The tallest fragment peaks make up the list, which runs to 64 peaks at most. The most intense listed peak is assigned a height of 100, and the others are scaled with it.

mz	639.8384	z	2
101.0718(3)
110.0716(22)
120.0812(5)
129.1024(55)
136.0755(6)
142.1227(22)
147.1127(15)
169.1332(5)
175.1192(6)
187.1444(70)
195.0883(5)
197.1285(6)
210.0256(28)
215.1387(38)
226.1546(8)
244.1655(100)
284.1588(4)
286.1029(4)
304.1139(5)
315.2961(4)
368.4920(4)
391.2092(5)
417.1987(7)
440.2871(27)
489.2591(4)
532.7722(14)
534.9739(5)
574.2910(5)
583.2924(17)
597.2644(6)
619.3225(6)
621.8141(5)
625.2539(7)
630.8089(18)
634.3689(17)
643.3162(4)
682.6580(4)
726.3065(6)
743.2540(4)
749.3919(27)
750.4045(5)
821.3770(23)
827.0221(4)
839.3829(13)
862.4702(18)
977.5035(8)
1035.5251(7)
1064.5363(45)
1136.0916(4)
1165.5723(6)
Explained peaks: 110.07 -> Imm-H, 129.10 -> y1-H2O, 147.11 -> y1, 187.14 -> a2, 195.09 -> internal GH, 197.13 -> b2-H2O, 215.14 -> b2, 226.15 -> y2-H2O, 244.17 -> y2, 284.16 -> b3-H2O, 286.10 -> internal TSD-H2O, 304.11 -> internal TSD, 391.21 -> internal GHPV, 417.20 -> b4, 440.29 -> y4, 489.26 -> y9^2+, 532.77 -> y10^2+, 574.29 -> y11-H2O^2+, 583.29 -> y11^2+, 634.37 -> y6, 749.39 -> y7, 821.38 -> b8-H2O, 839.38 -> b8, 862.47 -> y8, 977.50 -> y9, 1035.53 -> b10, 1064.54 -> y10, 1165.57 -> y11
Rank 1: ITSDLDGHPVPK 0.99
Mods: none
Formula: C56H91N15O19
Monoisotopic mass: 1277.6616 Da
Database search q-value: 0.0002
Protein match: Transketolase (TKT, A0ABI7YVR3)
Precursor neutral mass: 1277.662 Da

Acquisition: Sampled organism(s): Felis catus. Sample details: strain: domestic short hair; material: kidney; health: AA amyloidosis with renal failure; setting: animal shelter. Enzymatic digestion was performed using trypsin. The spectra come from Q Exactive, and fragmentation was by HCD.